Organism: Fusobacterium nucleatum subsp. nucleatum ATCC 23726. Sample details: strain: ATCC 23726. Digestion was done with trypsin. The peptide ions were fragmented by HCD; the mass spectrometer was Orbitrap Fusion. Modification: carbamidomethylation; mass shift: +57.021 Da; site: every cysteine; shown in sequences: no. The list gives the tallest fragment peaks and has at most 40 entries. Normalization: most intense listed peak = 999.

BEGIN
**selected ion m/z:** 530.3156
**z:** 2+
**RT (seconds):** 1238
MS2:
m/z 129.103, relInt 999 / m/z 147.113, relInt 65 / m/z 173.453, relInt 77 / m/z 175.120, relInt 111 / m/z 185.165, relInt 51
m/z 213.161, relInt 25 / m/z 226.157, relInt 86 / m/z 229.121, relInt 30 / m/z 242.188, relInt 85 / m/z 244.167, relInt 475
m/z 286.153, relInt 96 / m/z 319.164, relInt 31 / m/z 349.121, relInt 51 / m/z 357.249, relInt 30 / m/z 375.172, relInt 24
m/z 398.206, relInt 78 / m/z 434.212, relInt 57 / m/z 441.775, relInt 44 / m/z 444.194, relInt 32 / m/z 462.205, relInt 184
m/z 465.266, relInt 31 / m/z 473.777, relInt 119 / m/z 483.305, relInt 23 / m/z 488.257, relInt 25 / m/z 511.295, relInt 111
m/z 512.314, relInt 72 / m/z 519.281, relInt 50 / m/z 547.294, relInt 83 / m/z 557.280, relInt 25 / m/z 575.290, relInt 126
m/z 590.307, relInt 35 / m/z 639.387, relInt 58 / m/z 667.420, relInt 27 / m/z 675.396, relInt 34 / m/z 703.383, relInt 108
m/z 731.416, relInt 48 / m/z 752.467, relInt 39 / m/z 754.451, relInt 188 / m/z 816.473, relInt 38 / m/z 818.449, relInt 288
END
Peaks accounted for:
147.113  y1 +K
244.167  y2 +P
357.249  y3 +I
731.416  y7
818.449  y8 +S
473.777  y9^2 +K
242.188  b2 +IK
590.307  b6
703.383  b7 +L
816.473  b8 +I
129.103  y1-H2O
226.157  y2-H2O
667.420  y7-CH4SO
754.451  y8-CH4SO
441.775  y9-CH4SO^2
465.266  y9-NH3^2
639.387  b7-CH4SO
752.467  b8-CH4SO
349.121  internal-SGGM[Oxidation]
375.172  internal-GGM[Oxidation]L
Peptide candidates:
- IKSGGM[Oxidation]LIPK (confident)
Molecular formula: C47H86N12O13S | Monoisotopic mass: 1058.6158 Da | Mass error: +0.8 ppm | Intensity explained: 68% | Bonds covered: 7 of 9 | Measured neutral mass: 1058.617 Da